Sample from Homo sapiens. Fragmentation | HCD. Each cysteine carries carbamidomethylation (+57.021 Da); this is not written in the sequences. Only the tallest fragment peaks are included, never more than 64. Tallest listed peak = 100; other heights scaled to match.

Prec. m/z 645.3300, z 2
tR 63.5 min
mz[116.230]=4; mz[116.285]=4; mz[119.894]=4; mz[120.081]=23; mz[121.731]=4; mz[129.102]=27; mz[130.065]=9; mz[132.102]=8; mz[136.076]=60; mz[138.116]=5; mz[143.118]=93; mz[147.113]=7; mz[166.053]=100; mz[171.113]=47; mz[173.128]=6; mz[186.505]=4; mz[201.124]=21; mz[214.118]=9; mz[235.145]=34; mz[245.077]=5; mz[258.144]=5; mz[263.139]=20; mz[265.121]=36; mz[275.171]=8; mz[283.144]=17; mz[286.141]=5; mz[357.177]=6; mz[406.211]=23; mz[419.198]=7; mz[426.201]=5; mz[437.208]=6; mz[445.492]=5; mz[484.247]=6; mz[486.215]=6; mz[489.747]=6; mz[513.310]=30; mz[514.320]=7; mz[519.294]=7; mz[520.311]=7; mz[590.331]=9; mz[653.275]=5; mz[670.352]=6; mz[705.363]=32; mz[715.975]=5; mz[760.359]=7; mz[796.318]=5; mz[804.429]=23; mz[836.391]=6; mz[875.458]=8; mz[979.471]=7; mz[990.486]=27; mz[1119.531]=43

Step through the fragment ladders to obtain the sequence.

A precursor at m/z 645.3300 with charge 2+ means a neutral mass of 1288.645 Da.

We read the y series from the C-terminus, starting from water plus a proton (19.018):
y1 147.113: +128.095 = K
y2 275.171: +128.058 = Q
y3 406.211: +131.040 = M
y4 519.294: +113.083 = L/I
y5 590.331: +71.037 = A
y6 705.363: +115.032 = D
y7 804.429: +99.066 = V
y8 875.458: +71.029 = A
y9 990.486: +115.028 = D
y10 1119.531: +129.045 = perhaps E
What remains between the final y ion and the whole peptide (MH+)? 170.12 = possibly A + V, or G + L/I (order not shown)

Starting from a proton (1.007), the b series reads from the N-terminus:
b2 171.113: +170.106 = possibly A + V, or G + L/I (order not shown)
b? 486.215: +315.102 = possibly E + W (order not shown)

These steps get as far as [gap 170.106][gap 129.045]DAVDALMQK, leaving the gaps open. L stands for leucine or isoleucine, which have the same mass.

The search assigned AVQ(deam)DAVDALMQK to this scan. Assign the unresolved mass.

170.106 Da is AV, whose residues add up to 170.106.
129.045 Da is Q(deam), whose residues add up to 129.043.
Calculated mass 1288.633 Da; observed 1288.645 Da.

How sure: fairly high
Labelled peaks: {"147.113": "y1", "275.171": "y2", "406.211": "y3", "519.294": "y4", "590.331": "y5", "705.363": "y6", "804.429": "y7", "875.458": "y8", "990.486": "y9", "1119.531": "y10", "171.113": "b2", "486.215": "b5", "129.102": "y1-18", "258.144": "y2-17", "143.118": "a2", "286.141": "DAV internal", "357.177": "AVDA internal"}